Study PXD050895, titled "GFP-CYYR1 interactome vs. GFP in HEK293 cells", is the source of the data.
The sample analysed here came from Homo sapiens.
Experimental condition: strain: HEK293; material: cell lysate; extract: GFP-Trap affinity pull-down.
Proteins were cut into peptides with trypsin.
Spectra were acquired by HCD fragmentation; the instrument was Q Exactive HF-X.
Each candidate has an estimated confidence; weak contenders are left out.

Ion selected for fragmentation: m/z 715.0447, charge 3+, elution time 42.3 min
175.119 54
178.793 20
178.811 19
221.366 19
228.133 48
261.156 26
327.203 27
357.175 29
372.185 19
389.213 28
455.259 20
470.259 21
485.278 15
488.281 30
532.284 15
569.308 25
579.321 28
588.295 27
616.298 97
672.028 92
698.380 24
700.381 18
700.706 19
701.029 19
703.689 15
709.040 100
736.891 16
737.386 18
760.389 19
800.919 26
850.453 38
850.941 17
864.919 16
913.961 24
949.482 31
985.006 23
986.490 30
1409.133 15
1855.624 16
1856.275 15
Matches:
#1 EGTRVQSVEQIREVASGAAR [probable, 90%]
Elemental formula: C87H151N31O32; Calculated mass: 2142.1141 Da; Precursor mass error: -0.9 ppm; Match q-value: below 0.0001; Precursor neutral mass: 2142.112 Da
Fragment annotation: y1 = 175.12; internal-VEQ = 357.18; y8-NH3++ = 372.19; internal-VEQI = 470.26; internal-TRVQ = 485.28; y6 = 532.28; y11++ = 579.32; y19+++ = 672.03; parent-H2O+++ = 709.04; y14++ = 736.89; y8 = 760.39; y15++ = 800.92; y16++ = 850.45; b17++ = 913.96; b18++ = 949.48; b19++ = 985.01; b9 = 986.49